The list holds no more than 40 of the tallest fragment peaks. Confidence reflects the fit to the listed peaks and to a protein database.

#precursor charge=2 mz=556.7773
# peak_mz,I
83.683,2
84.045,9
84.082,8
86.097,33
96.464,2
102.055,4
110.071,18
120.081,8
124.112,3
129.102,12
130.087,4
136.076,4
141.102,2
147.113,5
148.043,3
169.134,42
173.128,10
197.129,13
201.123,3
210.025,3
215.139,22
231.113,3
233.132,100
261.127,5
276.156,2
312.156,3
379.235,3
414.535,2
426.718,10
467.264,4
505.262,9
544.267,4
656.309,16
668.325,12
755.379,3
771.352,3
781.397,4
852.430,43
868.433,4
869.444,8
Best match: M[Oxidation]IPVGTGMYK
Est. probability: 90%
Modified residues: oxidation on M1 | Matched intensity: 58% | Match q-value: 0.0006 | Protein: Bifunctional DNA-directed RNA polymerase subunit beta-beta' (rpoBC, O25806) | Protein's organism: Helicobacter pylori | Measured neutral mass: 1111.540 Da | Stretches of unproven order: M1-I2, G5-Y9
Labelled peaks:
233.132  a2
852.430  y8
86.097  imm(L/I)
656.309  y6
197.129  b2-CH4SO
129.102  y1-H2O
426.718  y8++
84.082  imm(K-NH3)
261.127  b2
147.113  y1
136.076  imm(Y)
130.087  y1-NH3
755.379  y7

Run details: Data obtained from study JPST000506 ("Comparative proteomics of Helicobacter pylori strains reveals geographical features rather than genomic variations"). The digestion used trypsin.